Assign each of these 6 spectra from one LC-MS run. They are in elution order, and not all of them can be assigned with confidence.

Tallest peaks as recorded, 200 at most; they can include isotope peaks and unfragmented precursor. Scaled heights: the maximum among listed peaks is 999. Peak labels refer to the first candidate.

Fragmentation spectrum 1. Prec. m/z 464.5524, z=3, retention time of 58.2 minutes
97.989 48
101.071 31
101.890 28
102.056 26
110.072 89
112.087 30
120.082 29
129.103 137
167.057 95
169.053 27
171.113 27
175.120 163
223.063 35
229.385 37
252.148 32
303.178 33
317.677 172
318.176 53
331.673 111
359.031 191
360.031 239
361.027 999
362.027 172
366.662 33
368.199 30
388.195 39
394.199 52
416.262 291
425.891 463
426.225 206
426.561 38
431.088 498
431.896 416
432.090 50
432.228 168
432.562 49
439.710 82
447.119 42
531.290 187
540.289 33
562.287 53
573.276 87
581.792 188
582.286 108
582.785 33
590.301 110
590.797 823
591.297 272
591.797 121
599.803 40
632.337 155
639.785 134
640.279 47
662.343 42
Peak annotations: [(101.071, "Q immonium"), (102.056, "E immonium"), (110.072, "H immonium"), (112.087, "R-NH3 immonium"), (171.113, "b2"), (175.120, "y1"), (303.178, "y2"), (331.673, "b6-H3PO4^2"), (416.262, "y3"), (431.896, "p-H3PO4^3"), (432.228, "p-H3PO4^3+i"), (432.562, "p-H3PO4^3+2i"), (439.710, "b8-H3PO4^2"), (531.290, "y4"), (562.287, "y9-H3PO4^2"), (590.797, "y10-H3PO4^2"), (591.297, "y10-H3PO4^2+i"), (591.797, "y10-H3PO4^2+2i"), (632.337, "y5"), (639.785, "y10^2"), (662.343, "b6-H3PO4")]
What it could be:
  IGERS(ph)HTDLQR	99%
PTMs: phosphorylation on S5; Protein match: Sodium/hydrogen exchanger (nhx-4, G5EDU2); Organism: Caenorhabditis elegans; Stretches of unproven order: E3-H6

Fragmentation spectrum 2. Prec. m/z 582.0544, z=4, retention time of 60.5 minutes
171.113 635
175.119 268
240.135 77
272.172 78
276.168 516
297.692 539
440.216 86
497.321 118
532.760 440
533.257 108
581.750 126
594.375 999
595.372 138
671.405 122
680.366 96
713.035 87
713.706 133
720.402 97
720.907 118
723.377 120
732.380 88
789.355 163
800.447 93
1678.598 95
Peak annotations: [(171.113, "b2"), (175.119, "y1"), (272.172, "y2"), (297.692, "y5^2"), (497.321, "y4"), (532.760, "b10-H2O^2"), (533.257, "b10-H2O^2+i"), (594.375, "y5"), (671.405, "y12-H3PO4^2"), (720.402, "y12^2"), (720.907, "y12^2+i"), (800.447, "y14-H3PO4^2")]
What it could be:
  AVEEKAEEPVKRPST(ph)PPKPR	65%
  AVEEKAEEPVKRPS(ph)TPPKPR	25%
Protein match: Chromo domain-containing protein cec-3 (cec-3, P45968); Organism: Caenorhabditis elegans

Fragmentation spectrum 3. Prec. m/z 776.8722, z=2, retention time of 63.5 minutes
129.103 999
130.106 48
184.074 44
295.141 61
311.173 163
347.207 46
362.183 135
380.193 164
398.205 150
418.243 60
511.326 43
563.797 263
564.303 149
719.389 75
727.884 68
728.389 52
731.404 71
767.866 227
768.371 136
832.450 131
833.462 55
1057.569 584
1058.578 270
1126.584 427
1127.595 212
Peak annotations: [(311.173, "b3-H2O"), (347.207, "y3"), (398.205, "b4-H3PO4"), (418.243, "y4"), (563.797, "y11-H3PO4^2"), (564.303, "y11-H3PO4^2+i"), (727.884, "p-H3PO4^2"), (728.389, "p-H3PO4^2+i"), (731.404, "y7"), (767.866, "p-H2O^2"), (768.371, "p-H2O^2+i"), (832.450, "y8"), (1057.569, "y10"), (1058.578, "y10+i"), (1126.584, "y11-H3PO4"), (1127.595, "y11-H3PO4+i")]
What it could be:
  EAKS(ph)PQTAEIAATR	90%
PTMs: phosphorylation on S4; Protein match: Signal recognition particle subunit SRP72 (srpa-72, P91240); Organism: Caenorhabditis elegans; Stretches of unproven order: E1-S4, P5-Q6, A8-I10, A12-R14

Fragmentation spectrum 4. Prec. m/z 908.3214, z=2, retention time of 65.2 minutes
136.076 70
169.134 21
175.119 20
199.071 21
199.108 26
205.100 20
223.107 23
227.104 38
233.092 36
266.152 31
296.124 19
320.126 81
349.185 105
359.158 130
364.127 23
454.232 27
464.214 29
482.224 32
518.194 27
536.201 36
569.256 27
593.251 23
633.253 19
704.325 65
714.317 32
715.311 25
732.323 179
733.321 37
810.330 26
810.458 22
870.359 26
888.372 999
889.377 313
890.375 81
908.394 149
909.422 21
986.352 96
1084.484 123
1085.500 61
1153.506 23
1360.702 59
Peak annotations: [(136.076, "Y immonium"), (175.119, "y1"), (233.092, "b2-H3PO4"), (320.126, "b3-H3PO4"), (349.185, "y3"), (364.127, "int VPS(ph)"), (464.214, "y4"), (536.201, "b5-H3PO4"), (593.251, "y5"), (633.253, "b6-H3PO4"), (732.323, "b7-H3PO4"), (733.321, "b7-H3PO4+i"), (888.372, "y8-H3PO4"), (889.377, "y8-H3PO4+i"), (890.375, "y8-H3PO4+2i"), (986.352, "y8"), (1084.484, "y10-H3PO4")]
What it could be:
  YS(ph)SESPVPS(ph)EEDSSR	40%
  YSSES(ph)PVPS(ph)EEDSSR	35%
  YSS(ph)ESPVPS(ph)EEDSSR	20%
Protein match: AO13 ankyrin (unc-44, Q17343); Organism: Caenorhabditis elegans

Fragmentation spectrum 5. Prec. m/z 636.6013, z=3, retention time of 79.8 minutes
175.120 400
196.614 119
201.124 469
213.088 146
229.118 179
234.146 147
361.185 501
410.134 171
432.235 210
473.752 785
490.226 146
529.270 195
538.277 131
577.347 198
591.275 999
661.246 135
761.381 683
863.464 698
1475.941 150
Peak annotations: [(175.120, "y1"), (361.185, "y3"), (490.226, "y4"), (591.275, "y5"), (761.381, "y7")]
What it could be:
  TKS(ph)FTEDEEGLTEGER	40%
  T(ph)KSFTEDEEGLTEGER	25%
  TKSFT(ph)EDEEGLTEGER	20%
Protein match: TropoNin T (tnt-3, A0A4V6M4Y3); Organism: Caenorhabditis elegans

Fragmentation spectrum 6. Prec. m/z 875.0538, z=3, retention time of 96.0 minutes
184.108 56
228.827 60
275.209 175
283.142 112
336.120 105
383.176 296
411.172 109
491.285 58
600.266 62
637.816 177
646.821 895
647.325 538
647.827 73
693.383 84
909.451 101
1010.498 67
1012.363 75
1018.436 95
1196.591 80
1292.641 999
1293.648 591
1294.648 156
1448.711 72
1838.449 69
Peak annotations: [(275.209, "y2"), (283.142, "int PGQ"), (336.120, "int DYG"), (491.285, "y4"), (600.266, "int PGQTTD"), (637.816, "y12-H2O^2"), (646.821, "y12^2"), (647.325, "y12^2+i"), (647.827, "y12^2+2i"), (693.383, "y6"), (909.451, "y8"), (1010.498, "y9"), (1012.363, "b8"), (1292.641, "y12"), (1293.648, "y12+i"), (1294.648, "y12+2i"), (1448.711, "y14")]
What it could be:
  QMS(ph)VEELDYGVPGQTTDTTTDKK	75%
  QMSVEELDY(ph)GVPGQTTDTTTDKK	15%
Protein match: Nucleolar protein 16 (CELE_F49E2.5, A0A4V0IKJ7); Organism: Caenorhabditis elegans

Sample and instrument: Origin (species): Caenorhabditis elegans. Cleavage enzyme: trypsin. MS/MS on Q Exactive HF, fragmentation by HCD.